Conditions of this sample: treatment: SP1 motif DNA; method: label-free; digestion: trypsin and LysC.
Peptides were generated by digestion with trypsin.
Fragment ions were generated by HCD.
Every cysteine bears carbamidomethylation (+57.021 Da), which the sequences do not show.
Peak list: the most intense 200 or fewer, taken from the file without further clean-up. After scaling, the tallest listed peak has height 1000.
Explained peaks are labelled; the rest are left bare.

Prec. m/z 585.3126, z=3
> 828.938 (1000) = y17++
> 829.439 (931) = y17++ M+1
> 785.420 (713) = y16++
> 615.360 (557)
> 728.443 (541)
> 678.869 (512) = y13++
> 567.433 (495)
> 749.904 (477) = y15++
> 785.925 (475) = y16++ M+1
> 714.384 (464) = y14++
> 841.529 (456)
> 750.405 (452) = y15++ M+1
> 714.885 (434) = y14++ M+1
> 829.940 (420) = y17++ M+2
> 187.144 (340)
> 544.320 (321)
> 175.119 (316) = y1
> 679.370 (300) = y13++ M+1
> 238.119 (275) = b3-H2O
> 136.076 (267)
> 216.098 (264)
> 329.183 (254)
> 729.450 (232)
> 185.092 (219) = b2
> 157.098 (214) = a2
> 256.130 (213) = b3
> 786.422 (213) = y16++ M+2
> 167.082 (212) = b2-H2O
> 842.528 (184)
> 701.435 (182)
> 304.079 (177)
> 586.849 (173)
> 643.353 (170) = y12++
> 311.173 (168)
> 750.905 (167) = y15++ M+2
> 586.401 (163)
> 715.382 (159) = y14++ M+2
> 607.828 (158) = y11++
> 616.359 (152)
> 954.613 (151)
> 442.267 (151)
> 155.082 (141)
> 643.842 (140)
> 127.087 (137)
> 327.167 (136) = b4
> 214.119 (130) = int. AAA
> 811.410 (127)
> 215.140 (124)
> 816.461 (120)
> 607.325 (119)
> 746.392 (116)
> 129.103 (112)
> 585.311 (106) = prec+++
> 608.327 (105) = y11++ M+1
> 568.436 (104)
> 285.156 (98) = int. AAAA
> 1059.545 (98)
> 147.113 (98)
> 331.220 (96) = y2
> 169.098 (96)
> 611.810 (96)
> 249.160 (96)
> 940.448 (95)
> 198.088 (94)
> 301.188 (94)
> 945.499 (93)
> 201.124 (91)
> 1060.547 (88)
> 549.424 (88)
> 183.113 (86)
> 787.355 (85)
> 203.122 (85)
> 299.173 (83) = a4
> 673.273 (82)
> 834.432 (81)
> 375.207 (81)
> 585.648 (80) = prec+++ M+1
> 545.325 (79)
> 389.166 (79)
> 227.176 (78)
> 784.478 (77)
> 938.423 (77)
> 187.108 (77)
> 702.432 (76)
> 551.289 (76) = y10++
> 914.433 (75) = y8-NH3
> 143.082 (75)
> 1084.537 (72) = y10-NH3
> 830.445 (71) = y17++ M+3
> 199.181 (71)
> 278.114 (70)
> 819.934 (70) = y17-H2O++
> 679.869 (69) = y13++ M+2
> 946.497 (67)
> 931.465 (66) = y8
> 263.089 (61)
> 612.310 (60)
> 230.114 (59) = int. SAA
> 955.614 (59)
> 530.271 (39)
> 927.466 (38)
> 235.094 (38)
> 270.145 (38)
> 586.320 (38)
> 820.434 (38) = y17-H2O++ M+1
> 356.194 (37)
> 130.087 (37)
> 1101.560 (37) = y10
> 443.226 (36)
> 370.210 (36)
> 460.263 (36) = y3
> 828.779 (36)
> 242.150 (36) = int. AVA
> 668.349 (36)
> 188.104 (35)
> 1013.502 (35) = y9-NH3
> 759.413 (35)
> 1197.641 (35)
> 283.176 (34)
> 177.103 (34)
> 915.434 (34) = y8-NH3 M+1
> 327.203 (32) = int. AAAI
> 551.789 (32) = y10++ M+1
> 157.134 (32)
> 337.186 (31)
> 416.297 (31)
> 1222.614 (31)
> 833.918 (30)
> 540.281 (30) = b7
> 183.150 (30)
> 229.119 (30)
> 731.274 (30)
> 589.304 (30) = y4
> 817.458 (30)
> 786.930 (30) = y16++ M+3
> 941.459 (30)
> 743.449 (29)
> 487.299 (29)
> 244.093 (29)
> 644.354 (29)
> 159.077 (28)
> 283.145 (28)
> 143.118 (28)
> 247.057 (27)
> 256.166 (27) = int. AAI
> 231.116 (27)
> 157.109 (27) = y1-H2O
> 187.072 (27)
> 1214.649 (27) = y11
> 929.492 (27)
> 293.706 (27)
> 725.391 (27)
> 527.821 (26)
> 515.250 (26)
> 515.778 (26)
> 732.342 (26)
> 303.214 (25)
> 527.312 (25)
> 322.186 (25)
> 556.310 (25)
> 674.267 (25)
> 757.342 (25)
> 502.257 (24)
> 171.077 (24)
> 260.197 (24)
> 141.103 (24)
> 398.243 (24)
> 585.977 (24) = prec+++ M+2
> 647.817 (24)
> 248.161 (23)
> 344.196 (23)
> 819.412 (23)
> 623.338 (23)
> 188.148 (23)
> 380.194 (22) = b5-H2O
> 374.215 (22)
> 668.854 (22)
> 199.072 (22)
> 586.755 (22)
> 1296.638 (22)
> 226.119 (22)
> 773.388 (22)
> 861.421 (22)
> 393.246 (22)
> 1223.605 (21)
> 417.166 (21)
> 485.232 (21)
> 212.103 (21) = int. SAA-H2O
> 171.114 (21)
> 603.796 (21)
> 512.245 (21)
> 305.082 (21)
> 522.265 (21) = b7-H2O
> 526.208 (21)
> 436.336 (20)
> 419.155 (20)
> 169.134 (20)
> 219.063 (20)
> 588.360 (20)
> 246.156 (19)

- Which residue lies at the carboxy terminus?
  Arginine, R.

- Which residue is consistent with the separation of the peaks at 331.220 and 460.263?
  Gap: 129.043 | Match: glutamate (E) | Residue mass: 129.043

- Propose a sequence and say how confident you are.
    PSAAAAAIAVAAAEEERR	99%

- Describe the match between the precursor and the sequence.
  Error in ppm: +2.3 (calculated m/z 585.3112).

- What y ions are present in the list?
  y1, y2, y3, y4, y8, y10, y11, y12, y13, y14, y15, y16 and y17.